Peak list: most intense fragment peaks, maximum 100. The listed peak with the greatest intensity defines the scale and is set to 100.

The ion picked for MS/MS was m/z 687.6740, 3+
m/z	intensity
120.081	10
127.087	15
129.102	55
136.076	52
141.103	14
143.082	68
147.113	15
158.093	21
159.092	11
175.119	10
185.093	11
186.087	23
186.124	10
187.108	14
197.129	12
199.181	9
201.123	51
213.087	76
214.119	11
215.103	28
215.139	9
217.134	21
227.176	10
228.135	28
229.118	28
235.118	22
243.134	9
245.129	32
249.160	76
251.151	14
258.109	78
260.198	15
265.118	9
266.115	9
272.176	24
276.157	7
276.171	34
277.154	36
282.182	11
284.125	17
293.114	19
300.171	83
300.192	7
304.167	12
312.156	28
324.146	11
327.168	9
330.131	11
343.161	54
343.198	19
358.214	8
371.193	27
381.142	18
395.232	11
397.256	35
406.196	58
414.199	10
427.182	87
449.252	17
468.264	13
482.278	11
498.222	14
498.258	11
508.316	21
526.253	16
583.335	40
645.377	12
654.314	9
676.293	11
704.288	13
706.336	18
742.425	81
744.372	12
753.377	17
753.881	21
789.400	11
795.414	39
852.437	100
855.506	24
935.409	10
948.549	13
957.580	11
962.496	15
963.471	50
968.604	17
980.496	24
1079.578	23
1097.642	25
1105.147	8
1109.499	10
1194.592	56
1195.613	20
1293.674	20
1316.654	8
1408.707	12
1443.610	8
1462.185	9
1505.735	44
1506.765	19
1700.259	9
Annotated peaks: 147.113 y1 | 260.198 y2 | 397.256 y3 | 583.335 y4 | 795.414 y6 | 852.437 y7 | 980.496 y8 | 1194.592 y10 | 1505.735 y13 | 753.377 y13 2+ | 143.082 b1 | 258.109 b2 | 371.193 b3 | 129.102 y1-H2O | 963.471 y8-NH3 | 744.372 y13-H2O 2+ | 343.198 a3 | 284.125 internal APD | 312.156 internal PDV | 330.131 internal DVD | 343.161 internal DIN | 414.199 internal DINA | 427.182 internal PDVD | 526.253 internal PDVDV | 654.314 internal PDVDVQ | 159.092 W immonium | 753.881 y13 2+ iso1
Assignment: (carb)-VDINAPDVDVQGPDWHLK, 99%
PTMs: carbamylation on the N-terminus
Theoretical neutral mass: 2059.9963 Da
Error: +1.9 ppm
Explained intensity: 39%
From protein: Neuroblast differentiation-associated protein AHNAK (AHNAK, Q09666)
Protein's organism: Homo sapiens
Neutral mass: 2060.000 Da
Stretches of unproven order: N4-A5, P6-V8, D9-V10, P13-D14

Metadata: Organism of origin: Homo sapiens. Sample details: clinical group: histologically normal; time: adult; material: monocytes; extract: basic reversed-phase peptide fractionation; method: basic reversed-phase fractionation, LTQ Orbitrap Elite; fraction: 06. The digestion used trypsin. MS2 fragmentation method: HCD.